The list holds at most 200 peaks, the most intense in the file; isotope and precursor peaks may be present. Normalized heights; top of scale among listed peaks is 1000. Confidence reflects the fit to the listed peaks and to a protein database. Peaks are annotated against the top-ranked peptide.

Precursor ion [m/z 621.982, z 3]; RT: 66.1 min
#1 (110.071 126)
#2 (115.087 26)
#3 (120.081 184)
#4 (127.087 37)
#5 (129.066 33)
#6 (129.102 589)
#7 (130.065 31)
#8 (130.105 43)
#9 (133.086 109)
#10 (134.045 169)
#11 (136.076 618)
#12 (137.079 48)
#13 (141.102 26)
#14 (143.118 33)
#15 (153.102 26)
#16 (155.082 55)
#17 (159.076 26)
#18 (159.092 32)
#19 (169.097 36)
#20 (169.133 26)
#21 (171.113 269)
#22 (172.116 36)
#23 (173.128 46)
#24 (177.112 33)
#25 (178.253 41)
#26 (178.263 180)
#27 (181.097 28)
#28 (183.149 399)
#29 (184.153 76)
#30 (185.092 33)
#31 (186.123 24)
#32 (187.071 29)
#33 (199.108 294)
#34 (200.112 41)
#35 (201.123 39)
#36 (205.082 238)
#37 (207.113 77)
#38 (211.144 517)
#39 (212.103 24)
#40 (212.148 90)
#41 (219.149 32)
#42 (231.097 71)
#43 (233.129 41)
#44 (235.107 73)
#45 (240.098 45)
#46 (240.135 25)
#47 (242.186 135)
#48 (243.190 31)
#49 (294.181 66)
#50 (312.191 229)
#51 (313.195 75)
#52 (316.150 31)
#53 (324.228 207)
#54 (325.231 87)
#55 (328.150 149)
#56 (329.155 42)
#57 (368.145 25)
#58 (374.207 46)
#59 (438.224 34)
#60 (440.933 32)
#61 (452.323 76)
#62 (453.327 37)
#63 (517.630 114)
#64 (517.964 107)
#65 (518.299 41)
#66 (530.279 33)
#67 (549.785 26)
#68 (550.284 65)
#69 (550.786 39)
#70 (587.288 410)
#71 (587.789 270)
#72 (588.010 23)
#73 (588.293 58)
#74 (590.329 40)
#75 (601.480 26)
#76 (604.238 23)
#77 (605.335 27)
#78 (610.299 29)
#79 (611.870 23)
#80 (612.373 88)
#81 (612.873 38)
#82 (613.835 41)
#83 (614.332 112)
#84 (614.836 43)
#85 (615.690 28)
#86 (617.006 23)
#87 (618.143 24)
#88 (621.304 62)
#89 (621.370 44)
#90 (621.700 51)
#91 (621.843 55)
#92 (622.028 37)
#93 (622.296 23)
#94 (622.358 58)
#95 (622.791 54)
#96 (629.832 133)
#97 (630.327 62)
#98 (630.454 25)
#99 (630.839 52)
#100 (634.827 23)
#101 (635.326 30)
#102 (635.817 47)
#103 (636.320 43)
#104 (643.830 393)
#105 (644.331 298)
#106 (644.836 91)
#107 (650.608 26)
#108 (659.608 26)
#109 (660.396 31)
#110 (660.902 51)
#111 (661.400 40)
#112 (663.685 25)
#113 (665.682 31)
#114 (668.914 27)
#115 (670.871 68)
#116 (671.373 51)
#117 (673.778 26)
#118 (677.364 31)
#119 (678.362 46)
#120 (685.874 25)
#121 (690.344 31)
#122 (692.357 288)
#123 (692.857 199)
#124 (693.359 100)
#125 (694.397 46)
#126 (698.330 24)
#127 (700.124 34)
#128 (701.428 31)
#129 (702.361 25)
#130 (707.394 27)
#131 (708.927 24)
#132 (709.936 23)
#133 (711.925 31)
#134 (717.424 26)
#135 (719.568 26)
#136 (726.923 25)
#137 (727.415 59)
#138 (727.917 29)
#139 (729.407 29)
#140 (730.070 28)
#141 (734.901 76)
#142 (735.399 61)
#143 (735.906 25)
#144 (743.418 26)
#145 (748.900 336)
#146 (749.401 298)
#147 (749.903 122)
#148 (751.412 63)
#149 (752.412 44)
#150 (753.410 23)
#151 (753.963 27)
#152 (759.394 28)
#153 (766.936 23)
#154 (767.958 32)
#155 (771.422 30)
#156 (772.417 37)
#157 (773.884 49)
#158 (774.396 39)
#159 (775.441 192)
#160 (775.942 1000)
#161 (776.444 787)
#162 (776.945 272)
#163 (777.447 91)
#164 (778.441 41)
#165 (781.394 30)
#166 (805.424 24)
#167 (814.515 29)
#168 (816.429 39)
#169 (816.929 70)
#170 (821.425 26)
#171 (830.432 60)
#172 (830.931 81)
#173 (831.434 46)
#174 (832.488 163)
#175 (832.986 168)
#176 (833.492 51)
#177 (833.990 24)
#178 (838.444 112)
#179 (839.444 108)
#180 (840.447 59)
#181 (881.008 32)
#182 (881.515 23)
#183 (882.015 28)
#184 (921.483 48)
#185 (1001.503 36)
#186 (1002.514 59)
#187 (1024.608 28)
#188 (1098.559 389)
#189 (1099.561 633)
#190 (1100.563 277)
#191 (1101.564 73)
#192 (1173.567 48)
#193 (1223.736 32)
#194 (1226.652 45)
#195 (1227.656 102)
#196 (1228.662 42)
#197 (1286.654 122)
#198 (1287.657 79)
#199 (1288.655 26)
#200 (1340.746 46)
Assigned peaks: 110.071 H immonium, 120.081 F immonium, 134.045 y1+, 136.076 Y immonium, 137.079 Y immonium iso1, 169.097 b2-NH3+, 186.123 b2+, 187.071 y2-H2O+, 205.082 y2+, 324.228 int IPI, 325.231 int IPI iso1, 368.145 y3+, 374.207 int PIY, 587.288 b10++, 587.789 b10++ iso1, 588.293 b10++ iso2, 590.329 b5+, 610.299 int PFHDI, 634.827 b11-H2O++, 635.326 b11-H2O++ iso1, 643.830 b11++, 644.331 b11++ iso1, 644.836 b11++ iso2, 677.364 b6+, 692.357 b12++, 692.857 b12++ iso1, 693.359 b12++ iso2, 748.900 b13++, 749.401 b13++ iso1, 749.903 b13++ iso2, 821.425 b14-H2O++, 830.432 b14++, 830.931 b14++ iso1, 831.434 b14++ iso2, 921.483 b8+, 1173.567 b10+, 1286.654 b11+, 1287.657 b11+ iso1, 1288.655 b11+ iso2
Best match: KGQYISPFHDIPIYAD (confidence 0.99)
PTMs: none; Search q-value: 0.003; Protein match: Inorganic pyrophosphatase (PPA1, Q15181); Protein positions: 25-40; Species: Homo sapiens; Precursor neutral mass: 1862.924 Da; Residues whose order the peaks leave open: K1-G2, Q3-I5, P7-F8, H9-D10
Probably mixed in: TPLPLIKPYSGPRLPPD, 3+, precursor 621.02. Ions: 199.108 b2+, 231.097 y2+, 312.191 b3+, 328.150 y3+, 751.412 y7+, 838.444 y8+, 1001.503 y9+, 1098.559 y10+, 1226.652 y11+

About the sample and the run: Source species: Homo sapiens. Sample details: material: brain tumor tissue; clinical group: medulloblastoma; extract: HLA class II immunoprecipitation (Tü39 and L243). No protease digestion was performed before the peptides were measured. The measurements used Orbitrap Fusion Lumos as the mass spectrometer and HCD for fragmentation.